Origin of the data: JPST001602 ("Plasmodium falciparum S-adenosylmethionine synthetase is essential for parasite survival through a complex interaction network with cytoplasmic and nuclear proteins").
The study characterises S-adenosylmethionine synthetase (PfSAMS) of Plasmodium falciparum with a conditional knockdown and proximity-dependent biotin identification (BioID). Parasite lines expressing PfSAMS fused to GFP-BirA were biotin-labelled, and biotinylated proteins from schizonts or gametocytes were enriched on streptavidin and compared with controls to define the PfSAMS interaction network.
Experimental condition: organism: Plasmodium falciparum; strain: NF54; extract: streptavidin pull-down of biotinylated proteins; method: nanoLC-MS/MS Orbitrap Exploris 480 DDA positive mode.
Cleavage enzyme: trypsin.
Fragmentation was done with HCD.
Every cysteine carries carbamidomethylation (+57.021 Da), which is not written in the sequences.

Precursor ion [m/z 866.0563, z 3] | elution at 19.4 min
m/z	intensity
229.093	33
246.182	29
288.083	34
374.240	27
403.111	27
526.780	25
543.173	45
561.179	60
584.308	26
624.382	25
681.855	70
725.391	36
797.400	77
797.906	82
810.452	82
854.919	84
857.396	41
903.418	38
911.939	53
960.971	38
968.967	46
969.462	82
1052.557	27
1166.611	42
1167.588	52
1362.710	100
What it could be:
  GDDDSAVNNN(deam)GSSPVNNQGEHIQVK (0.95)
Modified residues: deamidation on N10
Elemental formula: C103H162N34O45
Theoretical neutral mass: 2595.1433 Da
Error: +1.4 ppm
Intensity explained: 85%
Cleavages seen: 14 of 24
Order taken from the database: G1-D3, S5-A6, G11-S13, P14-V15, N17-Q18, G19-E20, H21-I22, V24-K25
Annotation: 246.182 [y2 +VK], 374.240 [y3 +Q], 624.382 [y5 +HI], 810.452 [y7 +GE], 1052.557 [y9 +NQ], 526.780 [y9(2+)], 1166.611 [y10 +N], 1362.710 [y12 +PV], 681.855 [y12(2+)], 797.400 [y15(2+) +GSS], 854.919 [y16(2+) +N(deam)], 911.939 [y17(2+) +N], 968.967 [y18(2+) +N], 288.083 [b3 +GDD], 403.111 [b4 +D], 561.179 [b6 +SA], 903.418 [y17-NH3(2+)], 543.173 [b6-H2O], 229.093 [int. NN], 797.906 [y15(2+) M+1], 969.462 [y18(2+) M+1]